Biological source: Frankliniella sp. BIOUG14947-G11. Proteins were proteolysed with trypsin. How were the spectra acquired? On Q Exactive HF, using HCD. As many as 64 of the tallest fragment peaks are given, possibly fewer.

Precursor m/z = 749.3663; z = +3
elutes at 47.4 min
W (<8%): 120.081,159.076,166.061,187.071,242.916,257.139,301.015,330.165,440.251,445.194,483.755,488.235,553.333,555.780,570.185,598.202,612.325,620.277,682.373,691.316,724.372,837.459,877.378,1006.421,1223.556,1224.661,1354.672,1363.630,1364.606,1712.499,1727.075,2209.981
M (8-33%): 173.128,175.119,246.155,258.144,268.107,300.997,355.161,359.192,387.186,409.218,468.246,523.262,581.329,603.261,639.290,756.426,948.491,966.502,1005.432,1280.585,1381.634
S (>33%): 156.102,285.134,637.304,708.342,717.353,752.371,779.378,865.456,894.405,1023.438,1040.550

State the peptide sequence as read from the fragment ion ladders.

The precursor at m/z 749.3663 with charge 3+ has a neutral mass of 2245.077 Da.

y series, C-terminal residue first, counted from water plus a proton (19.018):
y1 175.119: +156.101 = R
y2 246.155: +71.036 = A
y3 409.218: +163.063 = Y
y4 523.262: +114.044 = N
y5 637.304: +114.042 = N
y6 708.342: +71.038 = A
y7 779.378: +71.036 = A
y8 894.405: +115.027 = D
y9 1023.438: +129.033 = E
y ion 1223.556: +200.118 = possibly L/I + S, or T + V (order not shown)
y ion 1280.585: +57.029 = G
y ion 1381.634: +101.049 = T
Between the last y ion and the whole peptide (MH+): 864.45 = an open gap

b series, read from the N-terminus, beginning at a proton (1.007):
b2 285.134: +284.127 = possibly F + H (order not shown)
b ion 639.290: +354.156 = an open gap
b ion 752.371: +113.081 = L/I
b ion 865.456: +113.085 = L/I
b ion 966.502: +101.046 = T

Putting the steps together: [284.127][354.156]LLTG[200.118]EDAANNYAR. This is not a full sequence. Any L could be I.

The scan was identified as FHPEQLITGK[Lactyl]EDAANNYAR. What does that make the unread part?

284.127: FH, 284.127 by calculation
354.156: PEQ, 354.154 by calculation
200.118: K[Lactyl], 200.116 by calculation
Whole peptide: calculated 2245.076 Da, measured 2245.077.

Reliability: very likely, 90%
Peak annotations: 175.119: y1, 246.155: y2, 409.218: y3, 523.262: y4, 637.304: y5, 708.342: y6, 779.378: y7, 894.405: y8, 1023.438: y9, 1223.556: y10, 1280.585: y11, 1381.634: y12, 691.316: y12²⁺, 285.134: b2, 639.290: b5, 752.371: b6, 865.456: b7, 966.502: b8, 483.755: b8²⁺, 612.325: b10²⁺, 620.277: y5-NH3, 877.378: y8-NH3, 1005.432: y9-H2O, 1006.421: y9-NH3, 1363.630: y12-H2O, 1364.606: y12-NH3, 948.491: b8-H2O, 257.139: a2, 724.372: a6, 837.459: a7, 159.076: internal-TG, 187.071: internal-DA, 258.144: internal-GK[Lactyl], 330.165: internal-K[Lactyl]E, 355.161: internal-PEQ, 359.192: internal-TGK[Lactyl], 387.186: internal-GK[Lactyl]E, 445.194: internal-K[Lactyl]ED, 468.246: internal-PEQL, 488.235: internal-TGK[Lactyl]E, 581.329: internal-PEQLI, 682.373: internal-PEQLIT, 120.081: imm F